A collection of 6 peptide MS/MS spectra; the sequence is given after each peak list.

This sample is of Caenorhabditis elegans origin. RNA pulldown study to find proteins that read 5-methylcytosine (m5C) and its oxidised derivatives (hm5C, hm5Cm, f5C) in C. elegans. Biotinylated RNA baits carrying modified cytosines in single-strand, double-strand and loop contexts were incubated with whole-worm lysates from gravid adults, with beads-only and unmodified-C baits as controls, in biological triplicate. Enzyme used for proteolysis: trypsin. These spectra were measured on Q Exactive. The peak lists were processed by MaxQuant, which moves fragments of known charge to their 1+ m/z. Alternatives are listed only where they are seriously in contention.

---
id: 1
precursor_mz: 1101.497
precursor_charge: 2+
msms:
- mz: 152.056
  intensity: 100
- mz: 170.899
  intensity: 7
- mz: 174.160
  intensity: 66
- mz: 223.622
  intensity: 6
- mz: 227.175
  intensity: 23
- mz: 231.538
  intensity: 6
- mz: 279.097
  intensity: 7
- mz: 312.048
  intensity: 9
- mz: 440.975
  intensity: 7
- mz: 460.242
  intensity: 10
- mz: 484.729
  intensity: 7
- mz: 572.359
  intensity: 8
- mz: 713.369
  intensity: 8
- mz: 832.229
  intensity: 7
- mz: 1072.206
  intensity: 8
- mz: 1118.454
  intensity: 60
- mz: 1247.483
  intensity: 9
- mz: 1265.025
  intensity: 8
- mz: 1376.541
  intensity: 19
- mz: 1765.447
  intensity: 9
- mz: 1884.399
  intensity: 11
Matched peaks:
460.242 → y4
1118.454 → y10
1247.483 → y11 +E
1376.541 → y12 +E
227.175 → b2 +II
713.369 → b6
Best hit: IILEEDIEEPDEDDSPTDK
Est. probability: 0.90
Lower-ranked matches: -
PTMs: none
Order not shown by the fragments: L3-D6, P10-S15, P16-K19

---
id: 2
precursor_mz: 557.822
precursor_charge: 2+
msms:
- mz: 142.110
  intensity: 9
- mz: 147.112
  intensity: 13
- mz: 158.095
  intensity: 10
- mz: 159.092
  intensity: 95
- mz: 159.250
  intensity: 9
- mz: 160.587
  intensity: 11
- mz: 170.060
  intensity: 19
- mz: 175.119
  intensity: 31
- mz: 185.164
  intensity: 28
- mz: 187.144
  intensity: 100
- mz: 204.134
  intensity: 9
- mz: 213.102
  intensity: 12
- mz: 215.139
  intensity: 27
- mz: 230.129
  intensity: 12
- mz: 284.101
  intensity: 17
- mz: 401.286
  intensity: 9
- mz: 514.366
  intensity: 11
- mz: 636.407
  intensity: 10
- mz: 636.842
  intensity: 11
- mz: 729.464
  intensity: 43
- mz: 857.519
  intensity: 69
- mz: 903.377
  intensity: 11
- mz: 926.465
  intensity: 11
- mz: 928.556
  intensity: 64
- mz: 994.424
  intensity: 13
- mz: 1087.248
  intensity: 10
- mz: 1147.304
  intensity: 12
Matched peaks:
175.119 → y1 +R
401.286 → y3 +LL
514.366 → y4 +L
729.464 → y6 +NT
857.519 → y7 +Q
928.556 → y8 +A
158.095 → y1-NH3
230.129 → a2
187.144 → int(TL-CO)
215.139 → int(TL)
159.092 → W immonium
Best hit: WAQNTLLLR
Est. probability: 0.99
Lower-ranked matches: -
PTMs: none
Order not shown by the fragments: N4-T5

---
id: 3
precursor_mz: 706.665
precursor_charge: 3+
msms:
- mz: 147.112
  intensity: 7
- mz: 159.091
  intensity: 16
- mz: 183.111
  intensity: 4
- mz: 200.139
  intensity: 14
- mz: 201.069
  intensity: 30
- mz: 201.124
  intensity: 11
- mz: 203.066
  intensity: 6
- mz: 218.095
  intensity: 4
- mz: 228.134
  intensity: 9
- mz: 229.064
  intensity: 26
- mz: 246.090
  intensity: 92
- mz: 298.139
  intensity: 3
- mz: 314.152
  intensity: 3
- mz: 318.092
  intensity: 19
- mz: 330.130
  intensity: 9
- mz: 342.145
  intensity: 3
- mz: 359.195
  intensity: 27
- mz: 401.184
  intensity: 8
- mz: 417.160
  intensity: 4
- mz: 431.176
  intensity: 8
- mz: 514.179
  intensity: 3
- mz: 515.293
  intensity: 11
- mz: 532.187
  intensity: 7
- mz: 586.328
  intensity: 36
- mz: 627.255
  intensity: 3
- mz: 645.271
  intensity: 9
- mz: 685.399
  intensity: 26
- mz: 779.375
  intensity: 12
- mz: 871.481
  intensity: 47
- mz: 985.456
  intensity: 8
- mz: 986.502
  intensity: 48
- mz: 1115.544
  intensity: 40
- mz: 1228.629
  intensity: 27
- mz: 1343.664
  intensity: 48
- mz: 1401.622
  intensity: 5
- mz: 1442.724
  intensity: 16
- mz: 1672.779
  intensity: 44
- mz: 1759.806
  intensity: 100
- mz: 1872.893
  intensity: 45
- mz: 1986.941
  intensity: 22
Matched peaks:
147.112 → y1 +K
359.195 → y3 +PD
515.293 → y4 +R
586.328 → y5 +A
685.399 → y6 +V
871.481 → y7 +W
986.502 → y8 +D
1115.544 → y9 +E
1228.629 → y10 +L
1343.664 → y11 +D
1442.724 → y12 +V
779.375 → y13 2+ +D
1672.779 → y14 +D
1872.893 → y16 +LS
1986.941 → y17 +N
246.090 → b2 +MN
1759.806 → b15
985.456 → y17-NH3 2+
229.064 → b2-NH3
342.145 → b3-NH3
218.095 → a2
183.111 → int(LS-H2O)
200.139 → int(NL-CO)
201.124 → int(LS)
203.066 → int(SD)
228.134 → int(NL)
318.092 → int(SDD)
330.130 → int(DDV)
401.184 → int(DWV)
417.160 → int(SDDV)
431.176 → int(LSDD)
159.091 → W immonium
Best hit: MNLSDDVDLEDWVARPDK
Est. probability: 0.99
Lower-ranked matches: -
PTMs: none
Order not shown by the fragments: L3-S4, P16-D17

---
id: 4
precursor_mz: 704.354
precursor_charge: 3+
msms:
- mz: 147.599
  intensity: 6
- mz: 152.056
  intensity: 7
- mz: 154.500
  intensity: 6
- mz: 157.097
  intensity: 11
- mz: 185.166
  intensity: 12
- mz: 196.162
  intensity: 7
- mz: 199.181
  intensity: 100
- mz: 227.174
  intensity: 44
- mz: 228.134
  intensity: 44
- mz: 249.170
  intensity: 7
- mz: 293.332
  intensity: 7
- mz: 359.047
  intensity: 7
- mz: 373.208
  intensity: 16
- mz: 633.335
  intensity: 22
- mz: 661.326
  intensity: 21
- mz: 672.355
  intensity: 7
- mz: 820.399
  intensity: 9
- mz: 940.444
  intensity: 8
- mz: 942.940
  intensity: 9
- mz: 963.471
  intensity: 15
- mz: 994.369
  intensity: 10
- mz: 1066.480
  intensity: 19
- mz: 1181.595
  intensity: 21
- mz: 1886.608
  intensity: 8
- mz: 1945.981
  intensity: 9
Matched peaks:
373.208 → y3 +PEK
672.355 → y6 +GNK
963.471 → y8 +YQ
1181.595 → y10 +AF
820.399 → y14 2+
942.940 → y16 2+ +MN
227.174 → b2 +LI
199.181 → a2
Best hit: LIMNSEEIAFYQGNKPEK
Est. probability: 0.90
Lower-ranked matches: -
PTMs: none
Order not shown by the fragments: M3-N4, S5-I8, A9-F10, Y11-Q12, G13-K15, P16-K18

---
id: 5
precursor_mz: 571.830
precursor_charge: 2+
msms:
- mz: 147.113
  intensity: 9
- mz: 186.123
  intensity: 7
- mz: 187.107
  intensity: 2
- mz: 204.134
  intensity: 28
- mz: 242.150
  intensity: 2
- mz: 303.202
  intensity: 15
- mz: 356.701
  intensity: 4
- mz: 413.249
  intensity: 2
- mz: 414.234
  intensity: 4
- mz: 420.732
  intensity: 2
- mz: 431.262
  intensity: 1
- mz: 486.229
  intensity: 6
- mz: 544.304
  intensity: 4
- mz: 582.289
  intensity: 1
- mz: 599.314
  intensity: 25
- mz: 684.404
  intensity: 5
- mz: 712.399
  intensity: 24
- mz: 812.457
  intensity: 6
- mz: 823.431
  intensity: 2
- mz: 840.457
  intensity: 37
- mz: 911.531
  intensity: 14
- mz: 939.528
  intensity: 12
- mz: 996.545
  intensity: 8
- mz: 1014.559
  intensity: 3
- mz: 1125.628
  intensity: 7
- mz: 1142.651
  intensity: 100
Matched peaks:
147.113 → y1 +K
204.134 → y2 +G
303.202 → y3 +V
431.262 → y4 +Q
486.229 → b4
599.314 → b5 +L
712.399 → b6 +I
356.701 → b6 2+
840.457 → b7 +Q
420.732 → b7 2+
939.528 → b8 +V
996.545 → b9 +G
186.123 → y2-H2O
187.107 → y2-NH3
413.249 → y4-H2O
414.234 → y4-NH3
582.289 → b5-NH3
823.431 → b7-NH3
684.404 → a6
812.457 → a7
911.531 → a8
1142.651 → parent
242.150 → int(IQ)
Best hit: RAEELIQVGK
Est. probability: 0.99
Lower-ranked matches: -
PTMs: none
Order not shown by the fragments: R1-E4

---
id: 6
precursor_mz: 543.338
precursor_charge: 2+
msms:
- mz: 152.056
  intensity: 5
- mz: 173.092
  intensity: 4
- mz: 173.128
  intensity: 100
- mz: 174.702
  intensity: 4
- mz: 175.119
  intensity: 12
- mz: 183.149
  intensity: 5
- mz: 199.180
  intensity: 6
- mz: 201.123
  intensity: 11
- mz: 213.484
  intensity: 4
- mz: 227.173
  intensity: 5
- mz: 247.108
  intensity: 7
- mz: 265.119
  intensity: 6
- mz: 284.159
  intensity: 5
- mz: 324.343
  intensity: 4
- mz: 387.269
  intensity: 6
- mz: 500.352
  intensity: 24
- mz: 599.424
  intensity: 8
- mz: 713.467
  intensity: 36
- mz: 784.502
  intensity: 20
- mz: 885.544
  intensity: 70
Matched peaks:
175.119 → y1 +R
387.269 → y3 +IV
500.352 → y4 +I
599.424 → y5 +V
713.467 → y6 +N
784.502 → y7 +A
885.544 → y8 +T
201.123 → b2 +SI
284.159 → b3-H2O
173.128 → a2
173.092 → int(TA)
199.180 → int(II-CO)
227.173 → int(II)
Best hit: SITANVIIVR
Est. probability: 0.99
Lower-ranked matches: -
PTMs: none
Order not shown by the fragments: S1-I2, I8-V9